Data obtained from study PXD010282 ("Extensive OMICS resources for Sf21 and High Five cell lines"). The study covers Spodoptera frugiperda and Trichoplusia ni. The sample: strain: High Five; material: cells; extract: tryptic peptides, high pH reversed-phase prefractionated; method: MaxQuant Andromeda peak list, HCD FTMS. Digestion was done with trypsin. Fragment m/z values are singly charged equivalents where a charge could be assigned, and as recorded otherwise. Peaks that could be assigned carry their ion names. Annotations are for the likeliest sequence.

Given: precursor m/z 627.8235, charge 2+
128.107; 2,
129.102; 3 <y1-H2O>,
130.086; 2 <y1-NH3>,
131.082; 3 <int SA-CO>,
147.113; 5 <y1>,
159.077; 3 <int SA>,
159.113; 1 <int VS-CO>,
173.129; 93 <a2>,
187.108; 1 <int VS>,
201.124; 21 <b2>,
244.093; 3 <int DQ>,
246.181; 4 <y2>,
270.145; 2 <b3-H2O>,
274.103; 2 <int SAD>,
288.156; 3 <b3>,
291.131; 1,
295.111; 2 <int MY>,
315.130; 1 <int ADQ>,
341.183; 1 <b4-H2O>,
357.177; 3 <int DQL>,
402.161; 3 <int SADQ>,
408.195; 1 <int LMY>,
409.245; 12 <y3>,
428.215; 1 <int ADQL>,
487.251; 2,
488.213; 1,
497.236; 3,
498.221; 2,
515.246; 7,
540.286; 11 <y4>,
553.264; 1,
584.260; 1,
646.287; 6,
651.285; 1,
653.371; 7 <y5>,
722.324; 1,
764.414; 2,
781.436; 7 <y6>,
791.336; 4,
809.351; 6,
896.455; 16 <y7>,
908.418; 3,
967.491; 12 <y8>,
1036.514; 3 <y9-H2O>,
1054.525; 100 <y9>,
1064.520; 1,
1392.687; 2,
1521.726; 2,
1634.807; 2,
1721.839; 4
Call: TVSADQLMYVK
P(correct): 0.99
Molecular formula: C55H91N13O18S
Theoretical neutral mass: 1253.6326 Da
Error: -0.1 ppm
Matched intensity: 85%
Backbone bonds with an ion: 9 of 10
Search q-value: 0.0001
Order taken from the database: T1-V2